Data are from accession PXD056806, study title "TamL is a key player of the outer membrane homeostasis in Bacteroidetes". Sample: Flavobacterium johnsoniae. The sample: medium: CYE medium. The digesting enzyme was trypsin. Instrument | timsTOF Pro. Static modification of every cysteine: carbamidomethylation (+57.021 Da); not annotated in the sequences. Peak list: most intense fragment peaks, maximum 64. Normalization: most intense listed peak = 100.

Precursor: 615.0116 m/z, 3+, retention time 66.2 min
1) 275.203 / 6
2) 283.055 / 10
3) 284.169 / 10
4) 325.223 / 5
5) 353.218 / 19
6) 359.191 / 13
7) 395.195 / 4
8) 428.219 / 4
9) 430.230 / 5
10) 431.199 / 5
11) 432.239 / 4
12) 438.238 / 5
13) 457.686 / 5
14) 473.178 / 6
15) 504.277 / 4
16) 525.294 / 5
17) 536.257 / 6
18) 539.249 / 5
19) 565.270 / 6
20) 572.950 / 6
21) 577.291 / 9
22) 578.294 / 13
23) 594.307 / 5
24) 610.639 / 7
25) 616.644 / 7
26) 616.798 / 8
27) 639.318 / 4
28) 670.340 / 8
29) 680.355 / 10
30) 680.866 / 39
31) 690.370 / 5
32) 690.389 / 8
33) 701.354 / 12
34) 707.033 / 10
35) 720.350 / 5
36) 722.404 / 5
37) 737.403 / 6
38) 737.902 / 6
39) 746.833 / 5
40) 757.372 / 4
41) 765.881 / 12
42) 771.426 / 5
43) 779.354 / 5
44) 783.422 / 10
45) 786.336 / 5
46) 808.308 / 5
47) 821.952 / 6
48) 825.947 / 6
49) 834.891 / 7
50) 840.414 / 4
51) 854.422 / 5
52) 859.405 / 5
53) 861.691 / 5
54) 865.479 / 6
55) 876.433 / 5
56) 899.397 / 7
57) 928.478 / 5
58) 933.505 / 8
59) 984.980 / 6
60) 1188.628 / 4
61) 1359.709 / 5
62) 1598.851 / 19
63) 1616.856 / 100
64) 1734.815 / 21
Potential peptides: {"IIGSIPSDKEIIFAPDK": "near certain"}
Mods: none
Chemical formula: C85H139N19O26
Theoretical neutral mass: 1842.0139 Da
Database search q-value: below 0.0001
Identified fragments:
mz,ion
353.218,b4-H2O
359.191,y3
430.230,y4
577.291,y5
670.340,internal PSDKEI
680.355,y12 2+
690.389,y6
771.426,y14-H2O 2+
783.422,b8
865.479,y16 2+
1359.709,y12
1598.851,y15-H2O
1616.856,y15